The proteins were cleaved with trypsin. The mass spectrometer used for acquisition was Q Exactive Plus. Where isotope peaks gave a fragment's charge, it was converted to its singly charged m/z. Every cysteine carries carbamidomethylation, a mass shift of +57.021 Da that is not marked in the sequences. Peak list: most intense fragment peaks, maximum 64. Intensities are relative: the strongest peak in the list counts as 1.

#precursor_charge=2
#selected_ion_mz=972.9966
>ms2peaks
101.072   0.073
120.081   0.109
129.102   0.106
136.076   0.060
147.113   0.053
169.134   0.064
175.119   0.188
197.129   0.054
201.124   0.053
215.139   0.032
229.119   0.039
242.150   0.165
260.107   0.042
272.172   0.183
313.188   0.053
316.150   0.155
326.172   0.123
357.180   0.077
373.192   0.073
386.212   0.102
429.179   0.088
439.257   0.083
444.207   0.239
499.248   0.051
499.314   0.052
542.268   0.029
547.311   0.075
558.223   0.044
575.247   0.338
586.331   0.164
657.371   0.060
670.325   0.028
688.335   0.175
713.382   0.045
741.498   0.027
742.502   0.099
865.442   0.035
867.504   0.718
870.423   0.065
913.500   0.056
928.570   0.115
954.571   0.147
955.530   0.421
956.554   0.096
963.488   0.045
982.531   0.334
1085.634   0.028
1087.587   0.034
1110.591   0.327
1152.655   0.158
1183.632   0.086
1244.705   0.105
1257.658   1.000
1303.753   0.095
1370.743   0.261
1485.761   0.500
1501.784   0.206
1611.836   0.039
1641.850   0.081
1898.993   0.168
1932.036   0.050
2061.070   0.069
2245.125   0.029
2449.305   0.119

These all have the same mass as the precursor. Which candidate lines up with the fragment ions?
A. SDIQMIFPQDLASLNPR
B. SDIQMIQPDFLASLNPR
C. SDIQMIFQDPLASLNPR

Option C. b and y ions with a match: 13 for A, 12 for B and 15 for C.

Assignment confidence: 0.99
Fragment assignments: immonium Q at 101.072, immonium F at 120.081, y1 at 175.119, internal SL at 201.124, internal DI at 229.119, internal IQ at 242.150, internal QM at 260.107, y2 at 272.172, b3 at 316.150, internal DPL at 326.172, internal DIQ at 357.180, internal IQM at 373.192, y3 at 386.212, b4 at 444.207, b5-17 at 558.223, b5 at 575.247, y5 at 586.331, y6 at 657.371, b6-18 at 670.325, b6 at 688.335, y8 at 867.504, y9 at 982.531, y10 at 1110.591, y11 at 1257.658, y12 at 1370.743, y13 at 1501.784, y14-18 at 1611.836